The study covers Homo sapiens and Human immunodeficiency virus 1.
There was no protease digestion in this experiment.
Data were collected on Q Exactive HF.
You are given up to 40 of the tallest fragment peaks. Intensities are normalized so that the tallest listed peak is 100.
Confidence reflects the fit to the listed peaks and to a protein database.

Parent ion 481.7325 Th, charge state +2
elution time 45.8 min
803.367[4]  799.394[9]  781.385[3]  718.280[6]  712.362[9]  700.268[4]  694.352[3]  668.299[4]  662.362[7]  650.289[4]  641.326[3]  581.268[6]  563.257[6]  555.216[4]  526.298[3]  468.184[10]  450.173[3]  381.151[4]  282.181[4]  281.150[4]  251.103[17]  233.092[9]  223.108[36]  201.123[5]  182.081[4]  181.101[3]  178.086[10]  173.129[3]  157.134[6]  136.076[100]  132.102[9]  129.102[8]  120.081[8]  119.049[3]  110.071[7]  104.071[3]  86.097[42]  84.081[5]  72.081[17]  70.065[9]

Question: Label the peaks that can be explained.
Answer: y(1) +L at 132.102 | y(5) at 526.298 | y(6) +D at 641.326 | y(7) +A at 712.362 | y(8) +S at 799.394 | b(2) +YS at 251.103 | b(7) at 718.280 | y(7)-H2O at 694.352 | y(8)-H2O at 781.385 | b(2)-H2O at 233.092 | b(7)-H2O at 700.268 | a(2) at 223.108 | int(SI-CO) at 173.129 | int(SI) at 201.123 | int(ADGH) at 381.151 | Imm-L/I at 86.097 | Imm-H at 110.071 | Imm-Y at 136.076

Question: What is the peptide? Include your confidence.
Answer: YSADGHSIL [very high]

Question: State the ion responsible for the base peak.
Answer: The signal at m/z 136.076 is annotated Imm-Y: the immonium ion of tyrosine.

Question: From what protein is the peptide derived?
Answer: Periodic tryptophan protein 2 homolog (PWP2, Q15269, Homo sapiens), residues 613 to 621.